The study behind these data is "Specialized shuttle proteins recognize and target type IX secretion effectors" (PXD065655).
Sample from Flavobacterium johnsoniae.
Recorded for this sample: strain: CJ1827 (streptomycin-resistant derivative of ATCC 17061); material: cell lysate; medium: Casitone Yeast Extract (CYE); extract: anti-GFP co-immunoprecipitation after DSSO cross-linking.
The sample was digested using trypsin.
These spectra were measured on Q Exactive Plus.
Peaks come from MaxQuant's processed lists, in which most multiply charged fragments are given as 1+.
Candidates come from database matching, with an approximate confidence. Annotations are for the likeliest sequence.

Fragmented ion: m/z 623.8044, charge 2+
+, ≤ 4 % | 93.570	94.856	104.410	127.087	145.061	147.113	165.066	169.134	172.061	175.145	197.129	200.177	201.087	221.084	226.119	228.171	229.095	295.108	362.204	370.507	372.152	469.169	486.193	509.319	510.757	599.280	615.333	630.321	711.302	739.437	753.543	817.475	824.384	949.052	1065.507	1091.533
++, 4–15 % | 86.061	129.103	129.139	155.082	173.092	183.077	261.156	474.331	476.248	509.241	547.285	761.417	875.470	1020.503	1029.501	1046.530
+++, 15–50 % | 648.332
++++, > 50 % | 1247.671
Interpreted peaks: 147.113: y1, 261.156: y2, 362.204: y3, 476.248: y4, 547.285: y5, 648.332: y6, 761.417: y7, 1046.530: y10, 201.087: b2, 372.152: b4, 486.193: b5, 599.280: b6, 129.103: y1-H2O, 630.321: y6-H2O, 1029.501: y10-NH3, 183.077: b2-H2O, 469.169: b5-NH3, 86.061: a1, 173.092: a2, 145.061: int SG, 229.095: int NN
Putative peptide: (ac)-ASGNNITANTNK [fairly high]
Modifications: acetylation on the N-terminus
Chemical formula: C49H83N17O21
Monoisotopic mass: 1245.5949 Da
Backbone bonds with an ion: 9 of 11
From protein: Peptidase family M1 possible nickel uptake system protein (Fjoh_2281, A5FHK8)
Position in protein: 134-145
Residues the ladder does not order: A1-S2, G3-N4